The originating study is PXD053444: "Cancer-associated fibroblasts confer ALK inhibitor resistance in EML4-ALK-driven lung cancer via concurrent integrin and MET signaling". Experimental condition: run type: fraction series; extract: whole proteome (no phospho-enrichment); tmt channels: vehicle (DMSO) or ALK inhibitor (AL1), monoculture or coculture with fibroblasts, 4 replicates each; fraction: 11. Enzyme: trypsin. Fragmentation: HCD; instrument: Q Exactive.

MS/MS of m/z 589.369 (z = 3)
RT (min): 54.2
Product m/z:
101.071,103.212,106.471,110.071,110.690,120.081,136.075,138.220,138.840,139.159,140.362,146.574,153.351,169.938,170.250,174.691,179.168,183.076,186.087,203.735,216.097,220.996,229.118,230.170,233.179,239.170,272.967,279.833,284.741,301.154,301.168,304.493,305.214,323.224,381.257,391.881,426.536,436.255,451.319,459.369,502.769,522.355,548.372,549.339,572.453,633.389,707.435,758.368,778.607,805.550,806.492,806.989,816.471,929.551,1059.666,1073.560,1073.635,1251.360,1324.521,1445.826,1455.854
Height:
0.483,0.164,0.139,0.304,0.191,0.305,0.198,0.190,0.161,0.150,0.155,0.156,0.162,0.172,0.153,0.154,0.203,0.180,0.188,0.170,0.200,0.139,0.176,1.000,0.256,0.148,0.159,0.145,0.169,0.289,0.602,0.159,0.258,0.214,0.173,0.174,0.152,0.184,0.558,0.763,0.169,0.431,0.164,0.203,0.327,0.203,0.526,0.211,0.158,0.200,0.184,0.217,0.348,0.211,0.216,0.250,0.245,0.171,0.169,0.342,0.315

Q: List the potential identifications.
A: [TMTpro]-MLRQIIGQAK[TMTpro] [secure, 98%]

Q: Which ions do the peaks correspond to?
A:
451.319: y1 +K[TMTpro]
522.355: y2 +A
707.435: y4 +GQ
436.255: b1 +[TMTpro]-M
549.339: b2 +L
1059.666: b6
633.389: y3-NH3
816.471: b4-NH3
929.551: b5-NH3
101.071: Imm-Q
305.214: cleaved tag

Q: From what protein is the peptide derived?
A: Cytochrome c oxidase subunit NDUFA4 (NDUFA4, O00483), residues 1 to 10.

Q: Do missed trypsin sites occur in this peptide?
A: 1 (after R3).

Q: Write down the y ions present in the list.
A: y1, y2 and y4.